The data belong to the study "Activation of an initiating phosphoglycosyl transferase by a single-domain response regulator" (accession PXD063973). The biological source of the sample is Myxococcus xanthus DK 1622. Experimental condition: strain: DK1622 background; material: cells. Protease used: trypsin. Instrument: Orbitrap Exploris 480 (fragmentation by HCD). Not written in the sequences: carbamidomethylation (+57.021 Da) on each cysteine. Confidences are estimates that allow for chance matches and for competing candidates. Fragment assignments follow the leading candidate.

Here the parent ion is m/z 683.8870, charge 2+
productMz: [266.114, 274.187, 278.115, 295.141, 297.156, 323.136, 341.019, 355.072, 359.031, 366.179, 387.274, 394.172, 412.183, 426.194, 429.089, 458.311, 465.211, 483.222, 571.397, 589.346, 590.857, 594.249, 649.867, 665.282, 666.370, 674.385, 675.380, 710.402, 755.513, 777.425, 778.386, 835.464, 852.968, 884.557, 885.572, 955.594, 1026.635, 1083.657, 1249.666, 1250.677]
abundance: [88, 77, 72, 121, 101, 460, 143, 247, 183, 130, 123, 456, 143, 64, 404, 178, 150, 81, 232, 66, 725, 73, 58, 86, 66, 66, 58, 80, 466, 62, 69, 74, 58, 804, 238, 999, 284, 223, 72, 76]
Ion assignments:
y2+ 274.187
y3+ 387.274
y4+ 458.311
y5+ 571.397
y7+ 755.513
y8+ 884.557
y9+ 955.594
y10+ 1026.635
y11+ 1083.657
y12++ 590.857
b5+ 412.183
b6+ 483.222
b3-H2O+ 266.114
b4-H2O+ 323.136
b5-H2O+ 394.172
b6-H2O+ 465.211
b7-H2O+ 594.249
b8-H2O+ 665.282
b9-H2O+ 778.386
precursor-NH3++ 675.380
internal PGAA 297.156
Peptide: EGPGAAEALLALVR
Posterior probability: 0.99
Elemental formula: C60H103N17O19
Theoretical neutral mass: 1365.7616 Da
Matched intensity: 72%
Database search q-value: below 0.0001
Taxon: Myxococcus xanthus
Measured neutral mass: 1365.759 Da
Stretches of unproven order: E1-G2, A8-L9, V13-R14